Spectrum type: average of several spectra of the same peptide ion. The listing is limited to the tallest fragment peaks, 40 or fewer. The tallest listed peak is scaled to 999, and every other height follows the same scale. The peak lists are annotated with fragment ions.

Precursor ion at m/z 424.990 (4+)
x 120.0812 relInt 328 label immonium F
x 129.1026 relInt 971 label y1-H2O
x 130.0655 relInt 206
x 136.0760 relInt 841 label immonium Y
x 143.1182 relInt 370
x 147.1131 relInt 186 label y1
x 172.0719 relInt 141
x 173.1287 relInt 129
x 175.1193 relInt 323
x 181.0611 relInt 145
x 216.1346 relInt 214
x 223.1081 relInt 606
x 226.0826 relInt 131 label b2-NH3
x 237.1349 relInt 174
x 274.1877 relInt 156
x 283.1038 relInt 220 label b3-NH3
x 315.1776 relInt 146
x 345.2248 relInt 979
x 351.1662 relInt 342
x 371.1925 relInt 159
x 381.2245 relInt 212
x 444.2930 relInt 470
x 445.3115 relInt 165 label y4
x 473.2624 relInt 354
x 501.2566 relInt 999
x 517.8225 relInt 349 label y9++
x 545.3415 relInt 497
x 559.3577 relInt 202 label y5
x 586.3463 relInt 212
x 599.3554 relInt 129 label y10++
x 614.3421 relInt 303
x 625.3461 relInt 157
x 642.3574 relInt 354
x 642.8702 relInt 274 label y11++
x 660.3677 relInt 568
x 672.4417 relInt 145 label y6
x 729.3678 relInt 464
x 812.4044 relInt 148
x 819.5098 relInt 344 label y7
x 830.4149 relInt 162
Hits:
#1 QNGISYSKFINGLKK 99%
PTMs: none
Calculated mass: 1695.9308 Da
Matched intensity: 32%
Bonds covered: 8 of 14
Protein match: Large ribosomal subunit protein bL20 (rplT, P0A7L3)

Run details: Sampled organism(s): Escherichia coli. The spectra were recorded with HCD fragmentation.